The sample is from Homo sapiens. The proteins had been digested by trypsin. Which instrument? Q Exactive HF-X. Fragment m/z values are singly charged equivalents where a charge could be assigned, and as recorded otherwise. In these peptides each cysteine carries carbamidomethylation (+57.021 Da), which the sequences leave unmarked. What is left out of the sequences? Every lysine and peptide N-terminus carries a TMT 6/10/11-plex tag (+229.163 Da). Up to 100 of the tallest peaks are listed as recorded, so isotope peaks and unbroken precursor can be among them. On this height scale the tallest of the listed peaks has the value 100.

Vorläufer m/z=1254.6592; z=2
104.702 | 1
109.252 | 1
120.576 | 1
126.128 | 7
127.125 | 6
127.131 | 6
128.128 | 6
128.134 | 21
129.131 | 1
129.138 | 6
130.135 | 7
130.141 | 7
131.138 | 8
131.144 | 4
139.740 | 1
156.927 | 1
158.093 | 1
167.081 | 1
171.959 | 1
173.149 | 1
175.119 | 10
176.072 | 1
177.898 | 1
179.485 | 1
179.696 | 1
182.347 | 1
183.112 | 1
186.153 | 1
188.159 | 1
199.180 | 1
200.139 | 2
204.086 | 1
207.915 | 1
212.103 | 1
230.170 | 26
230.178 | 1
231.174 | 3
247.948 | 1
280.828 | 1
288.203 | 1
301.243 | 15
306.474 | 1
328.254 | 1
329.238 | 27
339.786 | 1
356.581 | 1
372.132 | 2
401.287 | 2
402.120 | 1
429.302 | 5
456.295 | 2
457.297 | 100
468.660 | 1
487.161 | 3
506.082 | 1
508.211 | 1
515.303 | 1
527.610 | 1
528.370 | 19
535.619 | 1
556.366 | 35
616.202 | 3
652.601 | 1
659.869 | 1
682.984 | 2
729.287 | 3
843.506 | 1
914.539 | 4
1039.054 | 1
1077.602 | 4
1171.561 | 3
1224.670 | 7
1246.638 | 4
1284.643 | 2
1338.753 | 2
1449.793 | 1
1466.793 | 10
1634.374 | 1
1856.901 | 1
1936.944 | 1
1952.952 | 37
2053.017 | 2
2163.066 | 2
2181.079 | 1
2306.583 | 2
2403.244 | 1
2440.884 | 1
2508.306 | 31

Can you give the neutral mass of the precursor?
2507.304 Da, where the mass equals 2 times (m/z − 1.00728).

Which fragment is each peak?
175.119 y1
288.203 y2
401.287 y3
843.506 y8
914.539 y9
1077.602 y10
1224.670 y11
1466.793 y13
1952.952 y17
329.238 b1
457.297 b2
556.366 b3
1171.561 b8
1284.643 b9
158.093 y1-17
2163.066 y19-17
301.243 a1
429.302 a2
528.370 a3
2508.306 precursor
212.103 int. PN
372.132 int. PNC
487.161 int. PNCD
616.202 int. PNCDE
729.287 int. PNCDEI
230.170 cleaved tag
126.128 reporter ion
127.125 reporter ion
127.131 reporter ion
128.128 reporter ion
128.134 reporter ion
129.131 reporter ion
129.138 reporter ion
130.135 reporter ion
130.141 reporter ion
131.138 reporter ion
131.144 reporter ion
231.174 cleaved tag iso1

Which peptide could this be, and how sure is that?
VQVPNCDEIFYAGTGNLLLR (very strong)

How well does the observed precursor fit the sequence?
The computed m/z is 1254.6595; the error is therefore -0.3 ppm.

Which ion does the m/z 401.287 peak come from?
m/z 401.287 is y3: the last 3 residues (LLR), charge 1+.

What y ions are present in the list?
y1, y2, y3, y8, y9, y10, y11, y13 and y17.